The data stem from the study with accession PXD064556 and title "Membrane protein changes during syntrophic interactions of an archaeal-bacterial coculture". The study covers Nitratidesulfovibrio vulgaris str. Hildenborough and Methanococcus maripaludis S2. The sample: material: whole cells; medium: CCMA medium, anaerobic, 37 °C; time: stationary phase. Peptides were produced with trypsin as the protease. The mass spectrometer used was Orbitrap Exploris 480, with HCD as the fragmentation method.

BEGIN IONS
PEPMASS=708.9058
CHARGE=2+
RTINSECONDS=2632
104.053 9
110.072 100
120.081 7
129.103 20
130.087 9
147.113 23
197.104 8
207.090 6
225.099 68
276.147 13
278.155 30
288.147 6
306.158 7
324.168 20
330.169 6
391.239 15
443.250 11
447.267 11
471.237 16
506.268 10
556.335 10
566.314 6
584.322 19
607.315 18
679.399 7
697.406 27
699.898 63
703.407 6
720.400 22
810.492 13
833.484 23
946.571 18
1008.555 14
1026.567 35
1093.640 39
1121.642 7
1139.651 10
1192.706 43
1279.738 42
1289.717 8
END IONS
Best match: HSVFLLLTDIMK
Certainty: high, 99%
Formula: C66H109N15O17S; Calculated monoisotopic mass: 1415.7847 Da; Matched intensity: 95%; Backbone bonds with an ion: 11 of 11; From protein: inorganic diphosphatase (ppaC, Q72BJ9); Protein's organism: Nitratidesulfovibrio vulgaris; Observed mass: 1415.797 Da; Stretches of unproven order: none
Labelled peaks: imm M (104.053), imm H (110.072), imm F (120.081), y1-H2O (129.103), y1-NH3 (130.087), y1 (147.113), a2 (197.104), b2-H2O (207.090), b2 (225.099), y2 (278.155), b3-H2O (306.158), b3 (324.168), int. LTD (330.169), y3 (391.239), int. LLTD (443.250), b8-H2O^2 (447.267), b4 (471.237), y4 (506.268), b5-H2O (566.314), b5 (584.322), y5 (607.315), b6-H2O (679.399), b6 (697.406), precursor-H2O^2 (699.898), y6 (720.400), b7 (810.492), y7 (833.484), y8 (946.571), b9-H2O (1008.555), b9 (1026.567), y9 (1093.640), b10-H2O (1121.642), b10 (1139.651), y10 (1192.706), y11 (1279.738)